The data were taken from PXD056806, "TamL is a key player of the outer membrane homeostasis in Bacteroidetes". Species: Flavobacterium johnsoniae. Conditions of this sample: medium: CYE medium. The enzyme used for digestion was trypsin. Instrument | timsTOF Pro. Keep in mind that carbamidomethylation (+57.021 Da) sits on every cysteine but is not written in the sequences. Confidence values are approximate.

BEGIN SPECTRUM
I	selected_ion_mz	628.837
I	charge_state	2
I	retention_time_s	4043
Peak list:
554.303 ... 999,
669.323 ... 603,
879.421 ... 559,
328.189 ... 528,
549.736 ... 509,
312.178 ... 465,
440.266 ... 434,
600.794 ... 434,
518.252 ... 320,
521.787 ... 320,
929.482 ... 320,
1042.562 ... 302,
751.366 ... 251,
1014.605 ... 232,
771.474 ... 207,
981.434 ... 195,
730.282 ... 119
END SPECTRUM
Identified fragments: 312.18 y2+, 328.19 b3+, 521.79 y8++, 554.30 y4+, 669.32 y5+, 929.48 y7+, 1042.56 y8+
What it could be:
  DVLFIDEIHR (99%)
Modifications: none | Calculated monoisotopic mass: 1255.6561 Da | Explained intensity: 52% | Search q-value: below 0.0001 | Protein match: Holliday junction branch migration complex subunit RuvB (ruvB, A5FJE5) | Taxon: Flavobacterium johnsoniae | Neutral mass: 1255.659 Da | Order taken from the database: D1-V2, F4-I5, E7-I8, H9-R10